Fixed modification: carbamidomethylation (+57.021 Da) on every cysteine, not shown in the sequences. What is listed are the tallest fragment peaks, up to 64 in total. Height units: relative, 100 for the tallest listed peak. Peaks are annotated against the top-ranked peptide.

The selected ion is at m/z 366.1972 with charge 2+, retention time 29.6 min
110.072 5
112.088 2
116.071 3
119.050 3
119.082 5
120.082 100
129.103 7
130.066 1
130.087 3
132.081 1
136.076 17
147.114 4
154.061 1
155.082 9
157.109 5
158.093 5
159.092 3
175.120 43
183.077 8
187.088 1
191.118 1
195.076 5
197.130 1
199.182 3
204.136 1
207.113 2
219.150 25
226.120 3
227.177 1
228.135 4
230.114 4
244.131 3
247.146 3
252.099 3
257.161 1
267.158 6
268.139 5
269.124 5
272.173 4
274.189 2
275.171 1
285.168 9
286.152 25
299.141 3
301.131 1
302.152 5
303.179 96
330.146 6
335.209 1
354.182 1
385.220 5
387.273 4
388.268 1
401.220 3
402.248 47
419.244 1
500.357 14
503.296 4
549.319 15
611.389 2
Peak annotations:
112.088: imm. R-NH3
120.082: imm. F
155.082: a2
157.109: y1-H2O
158.093: y1-NH3
175.120: y1
183.077: b2
219.150: int(FV-CO)
228.135: int(VQ)
247.146: int(FV)
285.168: y2-H2O
286.152: y2-NH3
302.152: a3
303.179: y2
330.146: b3
385.220: y3-NH3
402.248: y3
549.319: y4
Assignment: [-17.0265]-QAFVQR
Reliability: strong
Alternative assignments: nothing close
Elemental formula: C33H50N10O9 | Calculated mass: 730.3762 Da | Explained intensity: 74% | Cleavages seen: 4 of 5 | Order not fixed by the main ion series: Q1-A2

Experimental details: Material from Homo sapiens was analysed. Protease used: trypsin. Fragmentation mode: HCD.